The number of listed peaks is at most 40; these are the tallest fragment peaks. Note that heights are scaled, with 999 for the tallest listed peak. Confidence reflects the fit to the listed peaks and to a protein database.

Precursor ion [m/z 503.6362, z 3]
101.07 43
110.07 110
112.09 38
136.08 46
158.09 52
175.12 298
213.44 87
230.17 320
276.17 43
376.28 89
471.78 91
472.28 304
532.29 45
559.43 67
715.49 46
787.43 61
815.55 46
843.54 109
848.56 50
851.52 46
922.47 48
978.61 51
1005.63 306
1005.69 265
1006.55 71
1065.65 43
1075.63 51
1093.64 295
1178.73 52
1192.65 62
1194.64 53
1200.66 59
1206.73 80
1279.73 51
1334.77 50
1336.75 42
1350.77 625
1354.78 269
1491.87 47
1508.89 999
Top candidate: (+229.16)-K(+229.16)QQYSIQR [high, 99%]
Modified residues: a TMT 6/10/11-plex tag on the N-terminus and a TMT 6/10/11-plex tag on K1
Chemical formula: C61[13C]8H115N17[15N]2O18
Matched intensity: 49%
Cleavages seen: 6 of 7
Neutral mass: 1507.887 Da
Labelled peaks:
* 101.07 = Q immonium
* 112.09 = R-NH3 immonium
* 136.08 = Y immonium
* 158.09 = y1-NH3
* 175.12 = y1
* 230.17 = intact tag
* 559.43 = a1
* 715.49 = b2
* 815.55 = a3
* 843.54 = b3
* 922.47 = y7
* 1065.65 = a5
* 1075.63 = b5-H2O
* 1093.64 = b5
* 1178.73 = a6
* 1206.73 = b6
* 1334.77 = b7
* 1508.89 = parent

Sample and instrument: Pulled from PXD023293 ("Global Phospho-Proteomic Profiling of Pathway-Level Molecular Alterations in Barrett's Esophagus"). The sample originates from Homo sapiens. Sample details: material: esophageal biopsy; multiplexed: Barrett's esophagus, paired adjacent normal and non-Barrett's control biopsies. Proteins were proteolysed with trypsin. The data come from Q Exactive HF-X. Note that fragments of known charge are reported as if singly charged.